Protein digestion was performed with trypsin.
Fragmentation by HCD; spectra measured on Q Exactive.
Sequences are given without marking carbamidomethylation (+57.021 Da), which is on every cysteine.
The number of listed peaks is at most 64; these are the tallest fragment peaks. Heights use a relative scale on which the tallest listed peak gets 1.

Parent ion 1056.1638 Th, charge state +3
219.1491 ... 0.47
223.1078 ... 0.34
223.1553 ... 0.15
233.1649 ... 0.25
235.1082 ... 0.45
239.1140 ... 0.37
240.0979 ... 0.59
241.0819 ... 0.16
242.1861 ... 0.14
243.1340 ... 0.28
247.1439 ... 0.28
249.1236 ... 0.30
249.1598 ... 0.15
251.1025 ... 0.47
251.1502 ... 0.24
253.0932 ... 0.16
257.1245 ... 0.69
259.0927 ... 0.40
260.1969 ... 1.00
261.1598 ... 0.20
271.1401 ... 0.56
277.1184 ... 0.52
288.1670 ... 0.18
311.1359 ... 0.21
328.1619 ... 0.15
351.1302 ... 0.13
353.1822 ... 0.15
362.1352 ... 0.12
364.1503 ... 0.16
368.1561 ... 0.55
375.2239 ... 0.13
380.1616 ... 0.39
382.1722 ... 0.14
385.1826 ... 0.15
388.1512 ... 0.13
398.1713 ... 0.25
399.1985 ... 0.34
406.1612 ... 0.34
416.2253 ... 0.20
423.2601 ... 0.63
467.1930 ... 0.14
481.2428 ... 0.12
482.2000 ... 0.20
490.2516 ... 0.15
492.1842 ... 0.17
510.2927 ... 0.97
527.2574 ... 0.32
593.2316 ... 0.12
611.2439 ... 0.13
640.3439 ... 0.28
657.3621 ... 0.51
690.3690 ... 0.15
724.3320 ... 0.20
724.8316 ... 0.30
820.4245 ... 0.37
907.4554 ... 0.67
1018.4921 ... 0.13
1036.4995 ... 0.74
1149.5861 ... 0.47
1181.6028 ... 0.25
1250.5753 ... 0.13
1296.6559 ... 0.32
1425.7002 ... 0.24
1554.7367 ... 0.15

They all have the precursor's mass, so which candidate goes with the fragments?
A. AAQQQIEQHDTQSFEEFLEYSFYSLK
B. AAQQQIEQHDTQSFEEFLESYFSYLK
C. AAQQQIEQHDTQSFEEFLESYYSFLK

B
For the b and y ions, the match counts are 14 for A, 16 for B and 14 for C.

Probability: 99%
Peak annotations:
260.1969  y2
423.2601  y3
510.2927  y4
657.3621  y5
820.4245  y6
907.4554  y7
1036.4995  y8
1149.5861  y9
1296.6559  y10
1425.7002  y11
1554.7367  y12
271.1401  b3
399.1985  b4
527.2574  b5
640.3439  b6
1250.5753  b11
242.1861  y2-H2O
1018.4921  y8-H2O
382.1722  b4-NH3
724.3320  b13-H2O++
223.1078  internal SY-CO
233.1649  internal FL-CO
235.1082  internal SF
241.0819  internal EE-H2O
243.1340  internal IE
249.1236  internal FE-CO
251.1025  internal SY
253.0932  internal HD
257.1245  internal QQ
259.0927  internal EE
261.1598  internal FL
277.1184  internal FE
328.1619  internal AQQ
364.1503  internal SFE
380.1616  internal SYF-H2O
385.1826  internal QQQ
388.1512  internal FEE-H2O
398.1713  internal SYF
406.1612  internal FEE
482.2000  internal QHDT
724.8316  b13-H2O++ isotope